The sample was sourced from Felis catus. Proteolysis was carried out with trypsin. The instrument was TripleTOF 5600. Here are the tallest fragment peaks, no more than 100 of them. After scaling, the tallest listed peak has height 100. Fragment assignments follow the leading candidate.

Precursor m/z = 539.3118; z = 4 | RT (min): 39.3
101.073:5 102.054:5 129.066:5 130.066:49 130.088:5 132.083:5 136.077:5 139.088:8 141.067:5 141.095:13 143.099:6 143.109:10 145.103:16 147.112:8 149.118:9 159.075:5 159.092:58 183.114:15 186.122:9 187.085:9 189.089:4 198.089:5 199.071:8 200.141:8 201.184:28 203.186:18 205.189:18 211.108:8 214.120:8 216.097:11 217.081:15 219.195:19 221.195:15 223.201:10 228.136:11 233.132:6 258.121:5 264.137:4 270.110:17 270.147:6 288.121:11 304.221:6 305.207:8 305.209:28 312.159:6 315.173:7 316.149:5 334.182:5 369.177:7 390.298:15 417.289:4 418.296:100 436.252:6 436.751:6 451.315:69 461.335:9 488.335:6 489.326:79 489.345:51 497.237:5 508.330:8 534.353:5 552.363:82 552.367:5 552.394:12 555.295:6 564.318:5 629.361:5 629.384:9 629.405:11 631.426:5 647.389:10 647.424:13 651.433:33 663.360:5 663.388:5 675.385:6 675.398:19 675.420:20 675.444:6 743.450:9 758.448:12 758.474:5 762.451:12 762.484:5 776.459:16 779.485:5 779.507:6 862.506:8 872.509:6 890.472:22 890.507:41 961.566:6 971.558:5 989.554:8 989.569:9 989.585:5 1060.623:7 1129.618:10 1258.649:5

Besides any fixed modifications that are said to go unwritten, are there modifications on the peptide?
Yes. Modification entry: an iTRAQ 8-plex tag on the N-terminus and an iTRAQ 8-plex tag on K14.

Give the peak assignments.
  451.315 y1
  552.367 y2
  651.433 y3
  779.485 y4
  418.296 b1
  489.326 b2
  675.420 b3
  776.459 b4
  890.507 b5
  989.569 b6
  1060.623 b7
  534.353 y2-H2O
  762.451 y4-NH3
  989.585 y6-H2O
  758.448 b4-H2O
  872.509 b5-H2O
  971.558 b6-H2O
  1129.618 b8-H2O
  1258.649 b9-H2O
  390.298 a1
  461.335 a2
  647.424 a3
  862.506 a5
  270.110 ASE-H2O internal
  288.121 ASE internal
  316.149 SEV internal
  102.054 Imm-E
  159.092 Imm-W

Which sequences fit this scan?
#1 [iTRAQ8plex]-LAWTNVASEVQVTK[iTRAQ8plex], high